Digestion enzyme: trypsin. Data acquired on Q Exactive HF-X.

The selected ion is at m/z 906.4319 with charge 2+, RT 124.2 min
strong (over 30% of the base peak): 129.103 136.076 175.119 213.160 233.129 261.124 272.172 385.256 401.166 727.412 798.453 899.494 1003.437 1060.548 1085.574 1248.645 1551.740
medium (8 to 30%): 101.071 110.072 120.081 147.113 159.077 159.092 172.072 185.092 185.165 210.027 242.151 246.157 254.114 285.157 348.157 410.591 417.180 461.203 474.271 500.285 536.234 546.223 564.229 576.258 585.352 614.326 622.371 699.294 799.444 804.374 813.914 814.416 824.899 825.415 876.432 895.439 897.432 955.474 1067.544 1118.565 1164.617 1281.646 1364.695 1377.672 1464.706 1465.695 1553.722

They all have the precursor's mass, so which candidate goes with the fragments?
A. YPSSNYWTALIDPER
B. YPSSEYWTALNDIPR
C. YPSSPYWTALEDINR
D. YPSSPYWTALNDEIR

The peptide is YPSSEYWTALNDIPR (B). The number of matched b and y ions is 7 for A, 17 for B, 7 for C and 7 for D.

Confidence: 0.99
Annotation:
mz,ion
136.076,immonium Y
159.092,immonium W
175.119,y1
185.092,int. PS
233.129,a2
261.124,b2
272.172,y2
348.157,b3
385.256,y3
401.166,int. PSSE
417.180,b4-18
500.285,y4
536.234,a5
546.223,b5-18
564.229,b5
614.326,y5
727.412,y6
798.453,y7
824.899,y14^2
897.432,precursor-18^2
899.494,y8
1085.574,y9
1248.645,y10
1377.672,y11
1464.706,y12
1551.740,y13